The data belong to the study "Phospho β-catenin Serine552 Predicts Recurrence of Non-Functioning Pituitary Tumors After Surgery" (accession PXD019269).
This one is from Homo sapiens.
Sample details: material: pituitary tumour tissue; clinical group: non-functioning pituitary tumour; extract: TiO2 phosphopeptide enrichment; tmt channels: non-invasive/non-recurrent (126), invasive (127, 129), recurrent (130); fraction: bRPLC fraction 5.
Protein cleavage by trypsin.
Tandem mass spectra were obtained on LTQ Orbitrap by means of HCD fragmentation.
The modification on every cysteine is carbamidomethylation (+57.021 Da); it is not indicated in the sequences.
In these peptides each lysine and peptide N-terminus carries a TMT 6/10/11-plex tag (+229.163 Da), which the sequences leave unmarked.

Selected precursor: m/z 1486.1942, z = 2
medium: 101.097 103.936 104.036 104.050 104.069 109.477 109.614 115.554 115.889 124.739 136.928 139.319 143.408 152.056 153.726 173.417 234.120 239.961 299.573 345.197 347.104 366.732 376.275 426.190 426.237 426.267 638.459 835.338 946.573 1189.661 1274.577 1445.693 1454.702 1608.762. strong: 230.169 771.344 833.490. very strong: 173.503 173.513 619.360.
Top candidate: DNM[Oxidation]NDNFLEGEEENELTLNEK - 0.90
Modified residues: oxidation on M3; Chemical formula: C118[13C]8H197N29[15N]2O49S; Theoretical neutral mass: 2970.3806 Da; Mass error: -2.3 ppm; Matched intensity: 38%; Bonds covered: 7 of 20; Source protein: Secretogranin-1 (CHGB, P05060); Position in protein: 540-560; Measured neutral mass: 2970.374 Da
Peak labels: tag ion (230.17), b1 (345.20), y1 (376.28), y3 (619.36), b5-CH4SO (771.34), y5 (833.49), b5 (835.34), y6 (946.57), y8 (1189.66), b9-CH4SO (1274.58)